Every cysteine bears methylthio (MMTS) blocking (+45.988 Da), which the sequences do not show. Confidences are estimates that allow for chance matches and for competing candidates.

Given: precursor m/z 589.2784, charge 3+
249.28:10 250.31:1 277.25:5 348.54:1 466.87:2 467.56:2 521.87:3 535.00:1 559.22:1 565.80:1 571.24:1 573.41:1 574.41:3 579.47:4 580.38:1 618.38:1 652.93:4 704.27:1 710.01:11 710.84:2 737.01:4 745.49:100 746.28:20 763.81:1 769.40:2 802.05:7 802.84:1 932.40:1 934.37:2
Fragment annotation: 521.87 (y9++), 579.47 (y10++), 652.93 (y11++), 710.01 (y12++), 745.49 (y13++), 277.25 (b2), 249.28 (a2)
Assignment: YLANFDAAMNHLEEK
Match probability: 99%
Elemental formula: C78H116N20O25S; Mass error: -0.4 ppm; Share of listed intensity explained: 70%; Species: Bemisia tabaci; Precursor neutral mass: 1764.813 Da

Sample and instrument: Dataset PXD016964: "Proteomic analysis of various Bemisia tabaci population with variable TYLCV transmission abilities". organism=Bemisia tabaci. Sample conditions: material: whole adult insects; medium: cotton seedlings. Digestion was done with trypsin. Data were collected on LTQ Orbitrap Velos. Expect fragment mass errors of up to 0.5 m/z.